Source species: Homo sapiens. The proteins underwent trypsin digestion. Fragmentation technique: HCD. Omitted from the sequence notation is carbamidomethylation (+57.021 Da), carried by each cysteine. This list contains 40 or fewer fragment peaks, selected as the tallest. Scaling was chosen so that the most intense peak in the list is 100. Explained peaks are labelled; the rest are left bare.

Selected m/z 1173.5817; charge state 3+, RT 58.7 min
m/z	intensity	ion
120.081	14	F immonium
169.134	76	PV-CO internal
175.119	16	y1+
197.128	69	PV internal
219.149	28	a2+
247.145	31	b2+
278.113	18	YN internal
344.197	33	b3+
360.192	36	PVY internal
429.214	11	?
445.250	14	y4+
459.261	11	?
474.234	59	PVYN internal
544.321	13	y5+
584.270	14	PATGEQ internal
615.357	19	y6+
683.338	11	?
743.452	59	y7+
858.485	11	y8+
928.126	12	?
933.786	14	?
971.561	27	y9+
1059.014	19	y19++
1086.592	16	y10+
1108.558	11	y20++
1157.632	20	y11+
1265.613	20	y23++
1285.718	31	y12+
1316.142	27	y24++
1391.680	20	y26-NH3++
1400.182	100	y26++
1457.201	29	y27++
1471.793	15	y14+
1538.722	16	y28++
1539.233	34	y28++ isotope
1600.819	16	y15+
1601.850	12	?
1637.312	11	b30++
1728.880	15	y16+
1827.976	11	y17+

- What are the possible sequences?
    VFPVYNPATGEQVCEVQEADKADIDKAVQAAR (99%)

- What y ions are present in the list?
  y1, y4, y5, y6, y7, y8, y9, y10, y11, y12, y14, y15, y16, y17, y19, y20, y23, y24, y26, y27 and y28.

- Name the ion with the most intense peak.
  Identity of m/z 1400.182: y26++ - the last 26 residues (PATGEQVCEVQEADKADIDKAVQAAR), charge 2+.

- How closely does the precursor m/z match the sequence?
  m/z calculated: 1173.5789. Resulting error: +2.4 ppm.